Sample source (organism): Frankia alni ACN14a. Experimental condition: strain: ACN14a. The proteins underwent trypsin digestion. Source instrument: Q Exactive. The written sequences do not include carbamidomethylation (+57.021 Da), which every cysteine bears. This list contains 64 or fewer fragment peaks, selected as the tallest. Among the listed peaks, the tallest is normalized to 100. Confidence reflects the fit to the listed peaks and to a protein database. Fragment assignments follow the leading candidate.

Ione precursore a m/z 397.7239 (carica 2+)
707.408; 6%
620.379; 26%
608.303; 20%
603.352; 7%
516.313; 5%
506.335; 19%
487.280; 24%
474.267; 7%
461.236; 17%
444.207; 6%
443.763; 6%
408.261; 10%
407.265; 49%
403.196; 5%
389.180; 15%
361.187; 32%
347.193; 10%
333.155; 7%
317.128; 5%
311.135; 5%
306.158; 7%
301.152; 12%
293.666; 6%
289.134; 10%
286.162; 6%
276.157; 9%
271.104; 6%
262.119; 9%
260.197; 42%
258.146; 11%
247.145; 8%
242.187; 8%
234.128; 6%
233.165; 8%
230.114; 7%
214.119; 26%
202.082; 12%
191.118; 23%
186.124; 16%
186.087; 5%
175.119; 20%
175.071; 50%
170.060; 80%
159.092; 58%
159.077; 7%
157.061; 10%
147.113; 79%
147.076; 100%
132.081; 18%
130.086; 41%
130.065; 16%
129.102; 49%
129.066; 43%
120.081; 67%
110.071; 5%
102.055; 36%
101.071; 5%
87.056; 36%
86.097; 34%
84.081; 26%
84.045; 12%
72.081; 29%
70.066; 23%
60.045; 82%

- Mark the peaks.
  m/z 147.113: y1
m/z 260.197: y2
m/z 407.265: y3
m/z 506.335: y4
m/z 620.379: y5
m/z 707.408: y6
m/z 175.071: b2
m/z 129.102: y1-H2O
m/z 130.086: y1-NH3
m/z 242.187: y2-H2O
m/z 603.352: y5-NH3
m/z 157.061: b2-H2O
m/z 271.104: b3-H2O
m/z 60.045: a1
m/z 147.076: a2
m/z 186.124: internal NV-CO
m/z 202.082: internal SN
m/z 214.119: internal NV
m/z 247.145: internal VF
m/z 301.152: internal SNV
m/z 361.187: internal NVF
m/z 72.081: immonium V
m/z 84.081: immonium K-NH3
m/z 86.097: immonium L/I
m/z 87.056: immonium N
m/z 120.081: immonium F

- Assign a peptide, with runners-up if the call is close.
  - SSNVFLK [99%]

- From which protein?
  Pup--protein ligase (pafA, Q0RLT2), residues 43 to 49.

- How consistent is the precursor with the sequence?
  The theoretical m/z is 397.7240, which gives an error of -0.2 ppm.

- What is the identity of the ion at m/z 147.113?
  m/z 147.113 is assigned as y1, that is, the last residue (K), charge 1+.

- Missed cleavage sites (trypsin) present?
  Count: 0.